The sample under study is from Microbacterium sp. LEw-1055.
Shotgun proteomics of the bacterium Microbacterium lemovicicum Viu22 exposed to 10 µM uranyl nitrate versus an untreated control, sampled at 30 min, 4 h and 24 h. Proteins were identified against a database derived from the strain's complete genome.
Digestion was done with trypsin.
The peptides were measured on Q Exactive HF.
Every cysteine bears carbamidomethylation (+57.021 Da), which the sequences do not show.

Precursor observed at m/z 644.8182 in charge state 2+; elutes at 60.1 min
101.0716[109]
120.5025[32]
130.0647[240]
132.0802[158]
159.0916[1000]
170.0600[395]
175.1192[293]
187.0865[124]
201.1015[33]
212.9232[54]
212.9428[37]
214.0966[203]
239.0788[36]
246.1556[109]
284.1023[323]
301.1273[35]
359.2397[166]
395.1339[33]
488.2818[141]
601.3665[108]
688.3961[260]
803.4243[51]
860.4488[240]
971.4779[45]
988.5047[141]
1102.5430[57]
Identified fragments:
y1	175.1192
y2	246.1556
y3	359.2397
y4	488.2818
y5	601.3665
y6	688.3961
y7	803.4243
y8	860.4488
y9	988.5047
y10	1102.5430
b2	301.1273
y9-NH3	971.4779
b2-NH3	284.1023
Imm-Q	101.0716
Imm-W	159.0916
Top hit: WNQGDSLELAR
How sure: 99%
Mods: none | Calculated mass: 1287.6208 Da | Error: +0.8 ppm | Intensity explained: 70% | Cleavages seen: 10 of 10 | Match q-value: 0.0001 | Neutral mass: 1287.622 Da | Stretches of unproven order: none